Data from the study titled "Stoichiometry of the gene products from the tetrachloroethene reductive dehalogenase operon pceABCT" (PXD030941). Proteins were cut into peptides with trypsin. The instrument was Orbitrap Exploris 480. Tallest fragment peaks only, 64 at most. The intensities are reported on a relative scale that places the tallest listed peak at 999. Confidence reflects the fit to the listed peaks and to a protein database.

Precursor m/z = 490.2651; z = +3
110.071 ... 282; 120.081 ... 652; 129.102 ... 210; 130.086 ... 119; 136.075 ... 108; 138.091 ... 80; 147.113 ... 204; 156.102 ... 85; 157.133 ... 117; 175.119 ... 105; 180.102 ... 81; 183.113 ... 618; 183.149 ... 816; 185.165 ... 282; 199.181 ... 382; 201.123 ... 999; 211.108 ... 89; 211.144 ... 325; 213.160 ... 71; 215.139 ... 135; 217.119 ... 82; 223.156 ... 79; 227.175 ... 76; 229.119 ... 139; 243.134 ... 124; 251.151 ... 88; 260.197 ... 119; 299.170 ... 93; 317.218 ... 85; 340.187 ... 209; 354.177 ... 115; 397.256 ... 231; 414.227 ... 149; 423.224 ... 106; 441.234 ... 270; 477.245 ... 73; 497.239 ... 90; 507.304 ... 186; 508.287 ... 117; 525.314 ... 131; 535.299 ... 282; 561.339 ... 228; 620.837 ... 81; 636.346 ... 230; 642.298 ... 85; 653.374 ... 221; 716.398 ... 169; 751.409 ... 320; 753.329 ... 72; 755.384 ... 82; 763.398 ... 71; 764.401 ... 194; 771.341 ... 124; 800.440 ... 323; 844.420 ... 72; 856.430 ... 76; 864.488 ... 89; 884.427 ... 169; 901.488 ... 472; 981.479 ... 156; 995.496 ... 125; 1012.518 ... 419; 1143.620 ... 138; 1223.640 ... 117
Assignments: 147.113 y1, 260.197 y2, 397.256 y3, 525.314 y4, 653.374 y5, 800.440 y6, 901.488 y7, 1143.620 y9, 620.837 y10^2, 414.227 y10^3, 229.119 b2, 129.102 y1-H2O, 130.086 y1-NH3, 507.304 y4-H2O, 508.287 y4-NH3, 636.346 y5-NH3, 1012.518 y8-H2O, 1223.640 y10-NH3, 211.108 b2-H2O, 201.123 a2, 183.149 int PL-CO, 211.144 int PL, 215.139 int LE-CO, 223.156 int HI-CO, 243.134 int LE, 251.151 int HI, 340.187 int PLE, 441.234 int PLET, 110.071 immonium H, 120.081 immonium F
Best match: EVPLETFQQHIK, probability 99%
Modified residues: none
Elemental formula: C67H105N17O20
Calculated monoisotopic mass: 1467.7722 Da
Order not shown by the fragments: E1-V2, L4-E5